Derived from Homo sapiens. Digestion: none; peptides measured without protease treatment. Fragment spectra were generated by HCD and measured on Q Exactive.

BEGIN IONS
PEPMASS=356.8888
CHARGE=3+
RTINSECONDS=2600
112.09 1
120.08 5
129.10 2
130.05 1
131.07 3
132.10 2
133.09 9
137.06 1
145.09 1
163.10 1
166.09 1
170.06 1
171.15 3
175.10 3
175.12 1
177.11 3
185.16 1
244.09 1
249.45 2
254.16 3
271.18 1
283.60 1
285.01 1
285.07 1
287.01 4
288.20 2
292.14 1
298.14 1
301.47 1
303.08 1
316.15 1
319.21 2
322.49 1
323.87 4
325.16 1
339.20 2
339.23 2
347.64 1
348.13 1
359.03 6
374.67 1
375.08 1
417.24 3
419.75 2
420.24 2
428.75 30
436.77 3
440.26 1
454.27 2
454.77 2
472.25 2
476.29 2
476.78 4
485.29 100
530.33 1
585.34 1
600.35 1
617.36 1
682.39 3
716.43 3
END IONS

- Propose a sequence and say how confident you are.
  VPRVSLERL - near certain

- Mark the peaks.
  y1 +L: 132.10
y2 +R: 288.20
y3 +E: 417.24
y4 +L: 530.33
y5 +S: 617.36
y6 +V: 716.43
y7(2+) +R: 436.77
y8(2+) +P: 485.29
y8(3+): 323.87
y2-NH3: 271.18
y8-H2O(2+): 476.29
y8-NH3(2+): 476.78
internal PR: 254.16
internal PRVS: 440.26
internal PRVSLE: 682.39
imm R-NH3: 112.09